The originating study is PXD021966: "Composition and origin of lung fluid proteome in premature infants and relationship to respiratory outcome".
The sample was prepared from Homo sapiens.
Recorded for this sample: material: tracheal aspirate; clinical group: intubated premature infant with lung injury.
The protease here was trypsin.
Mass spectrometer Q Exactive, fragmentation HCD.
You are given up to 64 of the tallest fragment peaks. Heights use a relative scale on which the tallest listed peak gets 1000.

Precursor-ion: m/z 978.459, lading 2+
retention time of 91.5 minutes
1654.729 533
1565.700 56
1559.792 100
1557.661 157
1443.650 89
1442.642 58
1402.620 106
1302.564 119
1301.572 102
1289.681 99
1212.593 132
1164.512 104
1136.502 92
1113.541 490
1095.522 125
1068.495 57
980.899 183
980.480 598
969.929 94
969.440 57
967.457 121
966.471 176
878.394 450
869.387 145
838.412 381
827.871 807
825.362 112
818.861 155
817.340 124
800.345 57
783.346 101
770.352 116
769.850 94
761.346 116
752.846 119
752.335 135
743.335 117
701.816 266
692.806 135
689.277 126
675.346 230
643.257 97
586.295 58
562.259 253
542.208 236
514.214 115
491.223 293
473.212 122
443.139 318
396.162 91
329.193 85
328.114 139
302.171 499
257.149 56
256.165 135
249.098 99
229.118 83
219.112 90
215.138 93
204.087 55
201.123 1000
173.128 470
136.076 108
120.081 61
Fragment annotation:
* 491.223 = y4
* 562.259 = y5 +A
* 675.346 = y6 +L
* 838.412 = y7 +Y
* 966.471 = y8 +Q
* 1113.541 = y9 +F
* 1212.593 = y10 +V
* 1442.642 = y12 +DD
* 1557.661 = y13 +D
* 1654.729 = y14 +P
* 827.871 = y14 2+
* 878.394 = y15 2+ +T
* 201.123 = b2 +SL
* 302.171 = b3 +T
* 473.212 = y4-H2O
* 1095.522 = y9-H2O
* 770.352 = y13-H2O 2+
* 818.861 = y14-H2O 2+
* 869.387 = y15-H2O 2+
* 825.362 = b8-H2O
* 173.128 = a2
* 969.440 = p-H2O 2+
* 969.929 = p-NH3 2+
* 215.138 = LT internal
* 328.114 = PDD internal
* 443.139 = PDDD internal
* 542.208 = PDDDV internal
* 689.277 = PDDDVF internal
* 120.081 = Imm-F
* 136.076 = Imm-Y
* 1443.650 = y12 isotope
Suggested sequence: SLTPDDDVFQYLAHTYA
Probability: 0.99
Runners-up: none
Chemical formula: C89H126N20O30
Calculated monoisotopic mass: 1954.8949 Da
Matched intensity: 67%
Cleavages seen: 11 of 16
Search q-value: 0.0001
Observed mass: 1954.903 Da
Termini: one end was not made by the enzyme